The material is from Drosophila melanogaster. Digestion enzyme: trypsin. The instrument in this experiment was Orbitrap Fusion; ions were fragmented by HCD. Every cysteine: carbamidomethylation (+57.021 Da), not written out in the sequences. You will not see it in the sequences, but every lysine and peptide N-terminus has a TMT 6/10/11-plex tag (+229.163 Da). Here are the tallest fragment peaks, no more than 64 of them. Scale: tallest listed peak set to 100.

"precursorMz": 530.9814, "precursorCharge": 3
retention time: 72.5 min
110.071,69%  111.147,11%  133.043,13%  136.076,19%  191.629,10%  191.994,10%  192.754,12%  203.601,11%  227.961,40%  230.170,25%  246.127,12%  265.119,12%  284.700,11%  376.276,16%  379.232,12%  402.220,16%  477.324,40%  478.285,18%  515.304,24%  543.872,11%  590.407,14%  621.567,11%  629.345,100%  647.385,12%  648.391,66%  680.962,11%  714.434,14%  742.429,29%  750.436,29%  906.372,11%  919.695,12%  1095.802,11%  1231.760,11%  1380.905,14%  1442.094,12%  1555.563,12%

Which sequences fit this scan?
{"DGINLVCLTK": "high, 99%"}

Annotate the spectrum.
376.276 [y(1)]; 477.324 [y(2)]; 590.407 [y(3)]; 750.436 [y(4)]; 402.220 [b(2)]; 515.304 [b(3)]; 629.345 [b(4)]; 742.429 [b(5)]; 714.434 [a(5)]; 133.043 [imm C(cam)]; 230.170 [cleaved tag]

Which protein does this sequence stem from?
26S proteasome non-ATPase regulatory subunit 4 (Rpn10, P55035), residues 31 to 40.

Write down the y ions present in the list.
y1, y2, y3 and y4.

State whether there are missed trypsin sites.
Zero missed sites.

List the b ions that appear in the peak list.
b2, b3, b4 and b5.